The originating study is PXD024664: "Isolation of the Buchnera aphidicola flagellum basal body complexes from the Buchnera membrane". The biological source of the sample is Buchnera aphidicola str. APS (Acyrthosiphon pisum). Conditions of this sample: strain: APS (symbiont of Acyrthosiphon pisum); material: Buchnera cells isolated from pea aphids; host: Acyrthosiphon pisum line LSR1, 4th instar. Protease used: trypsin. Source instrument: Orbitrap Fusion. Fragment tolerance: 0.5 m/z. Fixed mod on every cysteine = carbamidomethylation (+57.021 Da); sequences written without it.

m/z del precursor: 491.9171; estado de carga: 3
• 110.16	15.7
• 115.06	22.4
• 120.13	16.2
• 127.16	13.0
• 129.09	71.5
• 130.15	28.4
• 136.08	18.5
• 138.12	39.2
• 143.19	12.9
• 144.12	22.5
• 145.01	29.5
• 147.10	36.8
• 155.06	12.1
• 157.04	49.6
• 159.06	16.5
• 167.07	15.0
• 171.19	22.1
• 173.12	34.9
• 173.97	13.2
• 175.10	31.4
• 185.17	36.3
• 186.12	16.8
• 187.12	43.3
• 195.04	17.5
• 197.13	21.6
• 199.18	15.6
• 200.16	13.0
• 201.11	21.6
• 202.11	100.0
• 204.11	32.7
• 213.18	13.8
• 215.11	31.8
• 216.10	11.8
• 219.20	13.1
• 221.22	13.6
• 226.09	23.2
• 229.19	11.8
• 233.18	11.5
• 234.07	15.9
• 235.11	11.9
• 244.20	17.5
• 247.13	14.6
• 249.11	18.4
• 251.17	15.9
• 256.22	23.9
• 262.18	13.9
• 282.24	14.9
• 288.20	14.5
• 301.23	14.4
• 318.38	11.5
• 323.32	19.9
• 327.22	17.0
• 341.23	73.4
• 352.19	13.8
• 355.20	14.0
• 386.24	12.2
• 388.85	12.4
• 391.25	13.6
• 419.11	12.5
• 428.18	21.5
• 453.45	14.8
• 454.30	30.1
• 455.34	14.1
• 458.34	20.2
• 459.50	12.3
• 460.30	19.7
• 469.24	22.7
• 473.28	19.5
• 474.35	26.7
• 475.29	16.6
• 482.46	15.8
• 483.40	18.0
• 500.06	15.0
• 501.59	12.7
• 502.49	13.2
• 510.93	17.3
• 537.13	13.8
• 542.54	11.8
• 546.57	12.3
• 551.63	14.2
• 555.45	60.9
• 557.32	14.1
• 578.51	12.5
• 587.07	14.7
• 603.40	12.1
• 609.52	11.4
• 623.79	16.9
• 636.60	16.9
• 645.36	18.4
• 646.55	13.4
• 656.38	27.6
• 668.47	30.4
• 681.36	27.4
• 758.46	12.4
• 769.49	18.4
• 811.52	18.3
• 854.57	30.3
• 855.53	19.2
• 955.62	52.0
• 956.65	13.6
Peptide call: SNVAM(+15.99)TGEITLHGK, probability 99%
Modified residues: oxidation on M5; Molecular formula: C61H104N18O22S; Calculated monoisotopic mass: 1472.7293 Da; Matched intensity: 29%; Cleavages seen: 10 of 13; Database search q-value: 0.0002; From protein: Lon protease (lon, P57549); Position in protein: 699-712
Peak assignments: 147.10 y1+ | 204.11 y2+ | 341.23 y3+ | 454.30 y4+ | 555.45 y5+ | 668.47 y6+ | 854.57 y8+ | 955.62 y9+ | 202.11 b2+ | 301.23 b3+ | 460.30 b9++ | 510.93 b10++ | 129.09 y1-H2O+ | 355.20 b4-NH3+ | 110.16 immonium H | 855.53 y8+ iso1 | 956.65 y9+ iso1